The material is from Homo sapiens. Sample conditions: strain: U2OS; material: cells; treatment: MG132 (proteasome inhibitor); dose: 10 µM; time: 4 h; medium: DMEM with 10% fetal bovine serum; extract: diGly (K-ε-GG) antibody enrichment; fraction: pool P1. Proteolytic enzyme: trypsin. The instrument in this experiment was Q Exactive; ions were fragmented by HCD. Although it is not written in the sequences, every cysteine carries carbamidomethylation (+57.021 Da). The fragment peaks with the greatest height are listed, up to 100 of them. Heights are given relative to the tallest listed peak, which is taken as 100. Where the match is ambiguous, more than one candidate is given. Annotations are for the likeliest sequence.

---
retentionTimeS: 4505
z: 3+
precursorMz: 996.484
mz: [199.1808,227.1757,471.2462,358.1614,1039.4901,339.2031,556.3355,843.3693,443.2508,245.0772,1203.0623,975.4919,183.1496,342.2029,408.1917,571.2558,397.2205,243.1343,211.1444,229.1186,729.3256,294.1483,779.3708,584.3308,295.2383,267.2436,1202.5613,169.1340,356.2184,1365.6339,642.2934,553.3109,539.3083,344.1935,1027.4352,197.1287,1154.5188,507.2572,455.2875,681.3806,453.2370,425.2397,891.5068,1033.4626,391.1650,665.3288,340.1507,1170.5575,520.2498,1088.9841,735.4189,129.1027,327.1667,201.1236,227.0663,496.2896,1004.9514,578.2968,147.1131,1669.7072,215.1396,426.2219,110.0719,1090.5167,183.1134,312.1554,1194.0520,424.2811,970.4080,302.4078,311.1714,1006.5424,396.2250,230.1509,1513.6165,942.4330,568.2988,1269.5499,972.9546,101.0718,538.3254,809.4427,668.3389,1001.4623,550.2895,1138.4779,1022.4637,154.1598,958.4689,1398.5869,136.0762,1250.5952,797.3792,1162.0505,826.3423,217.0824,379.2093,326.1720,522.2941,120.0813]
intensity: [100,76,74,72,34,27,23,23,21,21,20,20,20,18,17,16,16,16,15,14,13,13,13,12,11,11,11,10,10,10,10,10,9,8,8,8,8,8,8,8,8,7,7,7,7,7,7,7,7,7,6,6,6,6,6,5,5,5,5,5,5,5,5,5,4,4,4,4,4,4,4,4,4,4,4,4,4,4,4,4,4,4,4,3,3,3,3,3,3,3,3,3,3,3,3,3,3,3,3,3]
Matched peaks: y1 (147.1131); y2 (294.1483); y3 (408.1917); y4 (571.2558); y5 (642.2934); y6 (729.3256); y7 (843.3693); y8 (942.4330); y9 (1039.4901); y9²⁺ (520.2498); y10 (1154.5188); y11 (1269.5499); y12 (1398.5869); y13 (1513.6165); y15 (1669.7072); y17²⁺ (1004.9514); y18²⁺ (1033.4626); y21²⁺ (1202.5613); b2 (227.1757); b3 (356.2184); b4 (471.2462); b5 (584.3308); b6 (681.3806); y1-H2O (129.1027); y2-CH4SO (230.1509); y3-CH4SO (344.1935); y3-NH3 (391.1650); y4-CH4SO (507.2572); y5-CH4SO (578.2968); y6-CH4SO (665.3288); y7-CH4SO (779.3708); y7-NH3 (826.3423); y9-CH4SO (975.4919); y9-NH3 (1022.4637); y10-CH4SO (1090.5167); y17-CH4SO²⁺ (972.9546); y18-CH4SO²⁺ (1001.4623); y19-NH3²⁺ (1088.9841); y21-CH4SO²⁺ (1170.5575); y21-NH3²⁺ (1194.0520); y22-NH3²⁺ (1250.5952); b4-H2O (453.2370); a2 (199.1808); a4 (443.2508); a5 (556.3355); int. PV-CO (169.1340); int. LP-CO (183.1496); int. PV (197.1287); int. DL-CO (201.1236); int. LP (211.1444); int. LE-CO (215.1396); int. ED-CO (217.0824); int. ED-H2O (227.0663); int. DL (229.1186); int. LE (243.1343); int. ED (245.0772); int. PVN (311.1714); int. DPV (312.1554); int. DLP (326.1720); int. PIQ (339.2031); int. LED-H2O (340.1507); int. LED (358.1614); int. PIQG (396.2250); int. GPK[GG] (397.2205); int. PK[GG]GV (496.2896); int. PIQGPK[GG] (735.4189); imm Q (101.0718); imm Y (136.0762); y21²⁺ iso1 (1203.0623)
Matches: {"ILEDLPIQGPK[GG]GVDEDDPVNSAYNM[Oxidation]K": "99%"}
Elemental formula: C128H203N33O47S | Intensity explained: 84% | Neutral mass: 2986.430 Da | Order not fixed by the main ion series: I7-Q8, P10-K11, G12-V13